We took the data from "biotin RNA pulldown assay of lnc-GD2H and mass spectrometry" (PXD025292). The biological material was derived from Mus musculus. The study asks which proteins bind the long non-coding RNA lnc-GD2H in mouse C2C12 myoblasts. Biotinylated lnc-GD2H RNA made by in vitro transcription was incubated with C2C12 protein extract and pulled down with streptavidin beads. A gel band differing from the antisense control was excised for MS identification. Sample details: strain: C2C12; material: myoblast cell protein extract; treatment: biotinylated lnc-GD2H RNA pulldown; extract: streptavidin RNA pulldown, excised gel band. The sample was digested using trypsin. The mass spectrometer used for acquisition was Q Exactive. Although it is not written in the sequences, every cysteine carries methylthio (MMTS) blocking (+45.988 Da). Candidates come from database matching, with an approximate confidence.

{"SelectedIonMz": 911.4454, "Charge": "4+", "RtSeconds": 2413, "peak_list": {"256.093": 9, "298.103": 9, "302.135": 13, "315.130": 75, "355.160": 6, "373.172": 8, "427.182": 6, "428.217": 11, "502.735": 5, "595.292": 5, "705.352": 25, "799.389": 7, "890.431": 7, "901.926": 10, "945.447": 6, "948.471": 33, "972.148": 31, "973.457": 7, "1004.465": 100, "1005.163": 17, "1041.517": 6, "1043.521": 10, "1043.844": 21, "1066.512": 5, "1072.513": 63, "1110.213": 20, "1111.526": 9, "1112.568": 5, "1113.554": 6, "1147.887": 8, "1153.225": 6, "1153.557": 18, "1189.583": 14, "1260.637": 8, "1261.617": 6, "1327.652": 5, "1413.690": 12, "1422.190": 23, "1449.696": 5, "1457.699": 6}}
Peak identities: [(705.35, "y_7"), (1004.47, "y_10"), (502.74, "y_10^2"), (1189.58, "y_12"), (595.29, "y_12^2"), (1260.64, "y_13"), (901.93, "y_18^2"), (945.45, "y_19^2"), (1066.51, "y_21^2"), (1422.19, "y_27^2"), (948.47, "y_27^3"), (1457.70, "y_28^2"), (972.15, "y_28^3"), (1005.16, "y_29^3"), (1072.51, "y_31^3"), (1110.21, "y_32^3"), (1153.23, "y_33^3"), (315.13, "b_3"), (428.22, "b_4"), (1413.69, "y_27-NH3^2"), (298.10, "b_3-NH3"), (302.14, "SDV internal"), (355.16, "PEQ internal"), (373.17, "SDVA internal"), (1153.56, "y_33^3 iso1")]
Putative peptide: NAEISDVAPVEETRELSPEQSTAGKPSDGSSALDR
Conf.: 90%
Precursor error: +6.4 ppm
Explained intensity: 82%
Bonds covered: 13 of 34
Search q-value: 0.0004
Protein match: Guanine nucleotide-binding protein-like 3 (Gnl3, Q8CI11)
Species: Mus musculus
Neutral mass: 3641.752 Da
Residues whose order the peaks leave open: N1-A2, S5-D6, P9-R14, E15-L16, P18-T22, G24-K25, P26-D28, G29-R35